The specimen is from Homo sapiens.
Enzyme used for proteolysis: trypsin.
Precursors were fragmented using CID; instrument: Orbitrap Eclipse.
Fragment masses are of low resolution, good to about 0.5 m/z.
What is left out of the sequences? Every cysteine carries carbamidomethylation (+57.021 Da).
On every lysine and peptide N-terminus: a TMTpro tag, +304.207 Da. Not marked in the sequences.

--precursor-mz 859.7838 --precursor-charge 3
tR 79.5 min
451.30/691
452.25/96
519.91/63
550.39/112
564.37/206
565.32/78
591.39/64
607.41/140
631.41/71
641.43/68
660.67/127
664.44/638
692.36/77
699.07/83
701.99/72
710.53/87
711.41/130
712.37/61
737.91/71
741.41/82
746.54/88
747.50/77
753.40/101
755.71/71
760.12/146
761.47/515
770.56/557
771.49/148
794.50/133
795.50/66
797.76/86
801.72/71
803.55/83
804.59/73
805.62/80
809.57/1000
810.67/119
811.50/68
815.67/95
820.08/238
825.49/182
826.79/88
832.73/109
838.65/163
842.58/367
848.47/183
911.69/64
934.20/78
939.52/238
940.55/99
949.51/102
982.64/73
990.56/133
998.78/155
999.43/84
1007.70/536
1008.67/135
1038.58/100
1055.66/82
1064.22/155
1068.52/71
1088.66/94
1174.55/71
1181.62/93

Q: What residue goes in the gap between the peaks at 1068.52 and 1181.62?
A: Spacing 113.10 -> leucine or isoleucine (L/I), residue mass 113.08.

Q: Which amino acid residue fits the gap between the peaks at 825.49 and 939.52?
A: The gap comes to 114.03. The residue that fits is asparagine (N), residue mass 114.04.

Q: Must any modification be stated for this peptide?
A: Yes, the peptide carries oxidation on M15.

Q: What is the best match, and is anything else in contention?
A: TFAEVTDLDNEVNNM[+15.9949]LK
Confidence: 99%
Competing matches: none found

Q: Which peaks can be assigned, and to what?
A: 451.30 is y1 | 770.56 is b11²⁺ | 1007.70 is b15²⁺ | 761.47 is b11-H2O²⁺ | 939.52 is y5 | 820.08 is b12²⁺ | 564.37 is y2 | 825.49 is y4 | 1064.22 is b16²⁺ | 711.41 is y3 | 753.40 is b4 | 1038.58 is y6 | 940.55 is y5 13C | 452.25 is y1 13C | 1181.62 is b8 | 746.54 is y10-H2O²⁺ | 699.07 is y9²⁺ | 565.32 is y2 13C | 1068.52 is b7 | 641.43 is y8²⁺ | 591.39 is b8²⁺ | 519.91 is y6²⁺ | 712.37 is y3 13C

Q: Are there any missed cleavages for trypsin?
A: None.

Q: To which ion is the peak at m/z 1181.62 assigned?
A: That peak, m/z 1181.62, is b8: the first 8 residues (TFAEVTDL), charge 1+.

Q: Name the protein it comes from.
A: Laminin subunit gamma-1 (LAMC1, P11047), residues 1450 to 1466.

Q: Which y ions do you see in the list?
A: y1, y2, y3, y4, y5, y6, y8 and y9.